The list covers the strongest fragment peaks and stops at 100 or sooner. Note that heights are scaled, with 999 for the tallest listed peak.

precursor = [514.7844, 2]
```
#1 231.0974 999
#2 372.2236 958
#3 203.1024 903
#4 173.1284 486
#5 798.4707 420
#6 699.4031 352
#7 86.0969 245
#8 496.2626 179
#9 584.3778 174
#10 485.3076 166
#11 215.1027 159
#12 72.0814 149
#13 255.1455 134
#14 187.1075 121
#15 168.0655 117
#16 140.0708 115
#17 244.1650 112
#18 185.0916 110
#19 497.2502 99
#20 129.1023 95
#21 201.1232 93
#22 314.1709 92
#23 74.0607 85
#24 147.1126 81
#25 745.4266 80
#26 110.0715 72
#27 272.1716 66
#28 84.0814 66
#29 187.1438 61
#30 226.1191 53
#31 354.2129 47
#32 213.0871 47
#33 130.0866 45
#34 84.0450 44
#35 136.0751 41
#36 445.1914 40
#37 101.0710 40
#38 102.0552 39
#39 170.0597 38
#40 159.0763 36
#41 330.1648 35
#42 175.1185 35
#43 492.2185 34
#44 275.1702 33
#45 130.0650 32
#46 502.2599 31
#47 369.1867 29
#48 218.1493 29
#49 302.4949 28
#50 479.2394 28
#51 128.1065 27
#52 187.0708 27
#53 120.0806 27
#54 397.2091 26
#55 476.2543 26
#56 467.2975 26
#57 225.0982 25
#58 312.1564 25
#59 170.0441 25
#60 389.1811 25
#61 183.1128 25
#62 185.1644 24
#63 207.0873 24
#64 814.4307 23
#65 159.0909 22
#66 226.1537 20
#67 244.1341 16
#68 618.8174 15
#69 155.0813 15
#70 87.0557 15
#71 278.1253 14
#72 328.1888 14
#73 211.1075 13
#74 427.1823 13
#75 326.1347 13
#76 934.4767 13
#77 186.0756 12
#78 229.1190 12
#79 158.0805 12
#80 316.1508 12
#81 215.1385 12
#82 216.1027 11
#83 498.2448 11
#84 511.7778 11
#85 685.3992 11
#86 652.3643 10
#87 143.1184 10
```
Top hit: TEVN[Deamidated]VLPGAK 99%
Mods: deamidation on N4 | Elemental formula: C45H77N11O16 | Calculated mass: 1027.5550 Da | Error: -0.7 ppm | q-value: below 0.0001 | Source protein: Inter-alpha-trypsin inhibitor heavy chain H2 (ITIH2, P19823) | Residues: 167-176 | Organism: Homo sapiens | Precursor neutral mass: 1027.554 Da | Order taken from the database: T1-E2
Explained peaks:
y1	147.1126
y2	218.1493
y3	275.1702
y4	372.2236
y5	485.3076
y6	584.3778
y7	699.4031
y8	798.4707
b2	231.0974
b3	330.1648
b4	445.1914
y1-H2O	129.1023
y1-NH3	130.0866
y2-NH3	201.1232
y4-H2O	354.2129
b2-H2O	213.0871
b3-H2O	312.1564
b4-H2O	427.1823
a1	74.0607
a2	203.1024
internal PG	155.0813
internal VN[Deamidated]-CO	187.1075
internal EV-H2O	211.1075
internal VN[Deamidated]	215.1027
internal PGA	226.1191
internal EV	229.1190
internal VN[Deamidated]V	314.1709
internal N[Deamidated]VL	328.1888
immonium V	72.0814
immonium E-H2O	84.0450
immonium K-NH3	84.0814
immonium L/I	86.0969
immonium E	102.0552

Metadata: The biological source of the sample is Homo sapiens. The sample: material: depleted plasma; time: baseline; treatment: none (pre-treatment); clinical group: axial spondyloarthritis, non-responder. Digestion protease: trypsin. MS instrument: Q Exactive HF.